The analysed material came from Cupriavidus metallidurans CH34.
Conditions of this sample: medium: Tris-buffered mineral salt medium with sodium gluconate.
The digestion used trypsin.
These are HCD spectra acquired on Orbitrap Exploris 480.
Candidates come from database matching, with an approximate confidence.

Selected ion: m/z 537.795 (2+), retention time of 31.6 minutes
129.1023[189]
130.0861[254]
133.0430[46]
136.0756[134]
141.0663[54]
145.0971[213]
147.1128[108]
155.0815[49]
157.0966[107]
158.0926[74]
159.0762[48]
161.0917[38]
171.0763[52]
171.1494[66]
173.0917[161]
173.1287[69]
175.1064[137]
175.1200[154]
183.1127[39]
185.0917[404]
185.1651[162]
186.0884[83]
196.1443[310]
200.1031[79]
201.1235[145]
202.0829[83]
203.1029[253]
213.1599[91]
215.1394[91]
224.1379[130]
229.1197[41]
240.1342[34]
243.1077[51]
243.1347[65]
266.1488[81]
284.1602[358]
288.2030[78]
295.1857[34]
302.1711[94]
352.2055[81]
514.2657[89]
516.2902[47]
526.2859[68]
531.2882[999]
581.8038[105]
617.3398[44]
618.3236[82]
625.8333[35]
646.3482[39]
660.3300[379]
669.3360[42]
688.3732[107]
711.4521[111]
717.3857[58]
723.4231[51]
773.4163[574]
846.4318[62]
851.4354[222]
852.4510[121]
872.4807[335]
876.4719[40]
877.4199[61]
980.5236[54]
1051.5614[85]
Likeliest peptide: TTVLEPSTAR (very strong, 99%)
Modifications: none
Elemental formula: C45H79N13O17
Theoretical neutral mass: 1073.5717 Da
Explained intensity: 59%
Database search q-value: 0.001
Organism: Cupriavidus metallidurans
Measured neutral mass: 1073.575 Da
Order not shown by the fragments: P6-A9
Fragment matches:
145.10	internal TA-CO
155.08	internal TA-H2O
158.09	y1-NH3
173.09	internal TA
173.13	internal TV-CO
175.11	a2
175.12	y1
183.11	internal TV-H2O
185.09	b2-H2O
185.17	internal VL-CO
201.12	internal TV
203.10	b2
213.16	internal VL
215.14	internal LE-CO
243.13	internal LE
266.15	y5++
284.16	b3-H2O
302.17	b3
514.27	y5-NH3
526.29	b5-H2O
531.29	y5
660.33	y6
773.42	y7
872.48	y8